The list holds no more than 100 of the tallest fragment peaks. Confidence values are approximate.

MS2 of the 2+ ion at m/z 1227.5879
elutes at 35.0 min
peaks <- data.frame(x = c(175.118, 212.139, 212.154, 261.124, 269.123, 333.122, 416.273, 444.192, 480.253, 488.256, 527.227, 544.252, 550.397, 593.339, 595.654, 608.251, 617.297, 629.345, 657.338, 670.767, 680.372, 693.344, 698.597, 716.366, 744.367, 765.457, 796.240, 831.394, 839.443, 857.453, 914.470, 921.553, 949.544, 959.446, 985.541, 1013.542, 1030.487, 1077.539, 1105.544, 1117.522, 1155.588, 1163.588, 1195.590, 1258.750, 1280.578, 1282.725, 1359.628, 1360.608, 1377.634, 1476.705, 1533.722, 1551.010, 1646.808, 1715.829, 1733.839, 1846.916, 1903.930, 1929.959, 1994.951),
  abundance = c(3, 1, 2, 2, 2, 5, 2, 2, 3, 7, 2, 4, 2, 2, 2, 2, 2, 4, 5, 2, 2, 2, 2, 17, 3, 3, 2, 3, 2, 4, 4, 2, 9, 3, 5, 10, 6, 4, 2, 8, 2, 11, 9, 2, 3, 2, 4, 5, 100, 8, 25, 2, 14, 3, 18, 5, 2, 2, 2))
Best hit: KM[Oxidation]NAM[Oxidation]ISLGVPYSAQDVENAQR
Confidence in the match: very high
Chemical formula: C102H168N30O36S2
Calculated monoisotopic mass: 2453.1679 Da
Error: -2.7 ppm
Protein match: cytochrome-c oxidase (Fjoh_2537, A5FGW0)
Location: 641-662
Taxon: Flavobacterium johnsoniae
Order not shown by the fragments: K1-M5, N19-Q21
Peaks accounted for: {"175.12": "y1", "212.14": "b2-CH4SO", "261.12": "internal M[Oxidation]I", "333.12": "internal M[Oxidation]NA", "444.19": "b4-NH3", "488.26": "y4", "544.25": "b5-CH4SO", "608.25": "b5", "617.30": "y5", "657.34": "b6-CH4SO", "716.37": "y6", "744.37": "b7-CH4SO", "831.39": "y7", "857.45": "b8-CH4SO", "914.47": "b9-CH4SO", "959.45": "y8", "1013.54": "b10-CH4SO", "1030.49": "y9", "1077.54": "b10", "1117.52": "y10", "1195.59": "precursor-CH4SO^2+", "1280.58": "y11", "1359.63": "y12-H2O", "1360.61": "y12-NH3", "1377.63": "y12", "1476.71": "y13", "1533.72": "y14", "1646.81": "y15", "1715.83": "y16-H2O", "1733.84": "y16", "1846.92": "y17", "1929.96": "y18-CH4SO"}

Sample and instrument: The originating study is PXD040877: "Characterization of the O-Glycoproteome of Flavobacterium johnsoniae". Biological source: Flavobacterium johnsoniae UW101. Digested with trypsin. Spectra were acquired on Orbitrap Fusion Lumos.